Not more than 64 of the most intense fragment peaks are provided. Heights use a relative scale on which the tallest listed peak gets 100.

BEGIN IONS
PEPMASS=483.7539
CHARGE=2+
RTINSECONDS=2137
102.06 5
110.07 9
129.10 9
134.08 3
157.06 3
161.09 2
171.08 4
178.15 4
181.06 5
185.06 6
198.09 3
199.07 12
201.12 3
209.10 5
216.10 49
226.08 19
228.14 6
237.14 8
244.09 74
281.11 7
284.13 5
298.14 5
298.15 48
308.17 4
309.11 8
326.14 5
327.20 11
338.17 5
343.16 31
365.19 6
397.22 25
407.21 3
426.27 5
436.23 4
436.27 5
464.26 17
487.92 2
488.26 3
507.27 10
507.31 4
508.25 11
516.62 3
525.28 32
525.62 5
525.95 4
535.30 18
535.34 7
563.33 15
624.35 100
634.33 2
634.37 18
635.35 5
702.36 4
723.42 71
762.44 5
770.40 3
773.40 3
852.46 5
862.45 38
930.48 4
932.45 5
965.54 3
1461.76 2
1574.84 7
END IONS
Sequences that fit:
#1 NEVVQVHAA 99%
Modified residues: none; Molecular formula: C41H67N13O14; Calculated mass: 965.4930 Da; Error: +0.2 ppm; Intensity explained: 68%; Backbone bonds with an ion: 7 of 8; Organism: Homo sapiens
Interpreted peaks:
- imm E, 102.06
- imm H, 110.07
- y2, 161.09
- internal-HA, 209.10
- a2, 216.10
- b2-H2O, 226.08
- internal-VQ, 228.14
- internal-VH, 237.14
- b2, 244.09
- y3, 298.15
- internal-VHA, 308.17
- b3-NH3, 326.14
- internal-VVQ, 327.20
- b3, 343.16
- internal-QVH, 365.19
- y4, 397.22
- internal-VVQV, 426.27
- internal-QVHA, 436.23
- internal-VQVH, 464.26
- y5-NH3, 508.25
- y5, 525.28
- y6, 624.35
- y7, 723.42
- y8, 852.46

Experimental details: Sample origin: Homo sapiens. Immunopeptidomics of HLA class I peptides from HCT116 colon cancer cells treated with the PRMT5 inhibitor T1-44 or DMSO vehicle. The aim is to find retained-intron-derived peptides presented on MHC class I after PRMT5 inhibition. Experimental condition: strain: HCT116; material: colon cancer cells. These are peptides measured without any protease digest. Spectra were acquired on Orbitrap Fusion Lumos.